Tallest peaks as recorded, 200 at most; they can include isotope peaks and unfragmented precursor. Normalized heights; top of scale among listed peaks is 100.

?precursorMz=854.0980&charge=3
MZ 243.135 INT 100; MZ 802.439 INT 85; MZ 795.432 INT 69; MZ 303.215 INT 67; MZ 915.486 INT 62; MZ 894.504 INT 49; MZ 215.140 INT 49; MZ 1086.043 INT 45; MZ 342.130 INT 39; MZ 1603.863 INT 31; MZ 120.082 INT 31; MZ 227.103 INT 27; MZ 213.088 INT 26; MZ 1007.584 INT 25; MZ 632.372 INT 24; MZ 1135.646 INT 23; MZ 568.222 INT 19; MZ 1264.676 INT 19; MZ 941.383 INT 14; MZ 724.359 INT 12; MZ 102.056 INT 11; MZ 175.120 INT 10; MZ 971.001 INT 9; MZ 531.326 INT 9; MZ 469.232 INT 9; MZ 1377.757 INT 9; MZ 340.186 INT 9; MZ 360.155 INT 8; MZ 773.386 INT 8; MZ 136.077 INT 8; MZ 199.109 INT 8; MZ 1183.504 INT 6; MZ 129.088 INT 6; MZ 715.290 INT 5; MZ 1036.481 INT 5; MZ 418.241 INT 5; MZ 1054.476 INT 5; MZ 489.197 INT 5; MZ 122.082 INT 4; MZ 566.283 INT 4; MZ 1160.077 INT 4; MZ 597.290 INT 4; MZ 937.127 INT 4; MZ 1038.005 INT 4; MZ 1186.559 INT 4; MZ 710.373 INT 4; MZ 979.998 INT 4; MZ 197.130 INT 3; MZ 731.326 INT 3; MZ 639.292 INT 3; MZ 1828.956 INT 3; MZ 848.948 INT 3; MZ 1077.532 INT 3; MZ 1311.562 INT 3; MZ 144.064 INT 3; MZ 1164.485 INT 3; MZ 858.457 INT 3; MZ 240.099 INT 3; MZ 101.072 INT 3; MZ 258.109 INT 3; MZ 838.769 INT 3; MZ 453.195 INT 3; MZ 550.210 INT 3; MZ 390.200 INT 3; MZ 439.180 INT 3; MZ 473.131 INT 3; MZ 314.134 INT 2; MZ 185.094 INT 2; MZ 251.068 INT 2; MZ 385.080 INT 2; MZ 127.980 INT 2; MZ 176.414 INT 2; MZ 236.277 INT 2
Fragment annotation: 101.072 -> Q immonium; 102.056 -> E immonium; 120.082 -> F immonium; 136.077 -> Y immonium; 175.120 -> y1; 185.094 -> PD-CO internal; 199.109 -> EP-CO internal; 213.088 -> PD internal; 215.140 -> a2; 227.103 -> EP internal; 240.099 -> EQ-H2O internal; 243.135 -> b2; 258.109 -> EQ internal; 303.215 -> y2; 340.186 -> PEL internal; 342.130 -> PDE internal; 360.155 -> FPD internal; 390.200 -> b3; 418.241 -> y3; 439.180 -> PDEP internal; 453.195 -> EPEP internal; 469.232 -> EPEL internal; 489.197 -> EFPD internal; 531.326 -> y4; 566.283 -> PEPEL internal; 568.222 -> PDEPE internal; 597.290 -> PELEQ internal; 632.372 -> y5; 710.373 -> PELEQL internal; 731.326 -> b6; 773.386 -> y19 3+; 795.432 -> y6; 802.439 -> y13 2+; 858.457 -> y14-NH3 2+; 894.504 -> y7; 915.486 -> y15 2+; 971.001 -> y16-H2O 2+; 979.998 -> y16 2+; 1007.584 -> y8; 1036.481 -> b9-H2O; 1054.476 -> b9; 1077.532 -> y18-NH3 2+; 1086.043 -> y18 2+; 1135.646 -> y9; 1183.504 -> b10; 1264.676 -> y10; 1377.757 -> y11; 1603.863 -> y13
Proposed sequence: LEFPDEPEPELEQLVYTLDKR
Reliability: very strong, 99%
Mods: none; Monoisotopic mass: 2559.2744 Da; Matched intensity: 91%; Measured neutral mass: 2559.272 Da; Residues the ladder does not order: L1-E2, P4-D5, P7-E8

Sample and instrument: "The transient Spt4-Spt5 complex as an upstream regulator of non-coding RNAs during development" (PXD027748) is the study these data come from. Species sampled: Paramecium tetraurelia. The study examines the role of the Spt4-Spt5 elongation complex in germline non-coding transcription during meiosis in Paramecium tetraurelia. Cells expressing 3xFLAG-tagged Spt4mB or Spt5m, and control cells, were harvested at the start of the sexual cycle, and anti-FLAG pull-downs were analysed by mass spectrometry to identify interacting proteins. Experimental condition: material: whole-cell extract; time: beginning of sexual cycle (meiosis); medium: WGP medium, then starved; extract: anti-FLAG immunoprecipitate. Peptides were produced with trypsin as the protease. Instrument for these spectra: Q Exactive.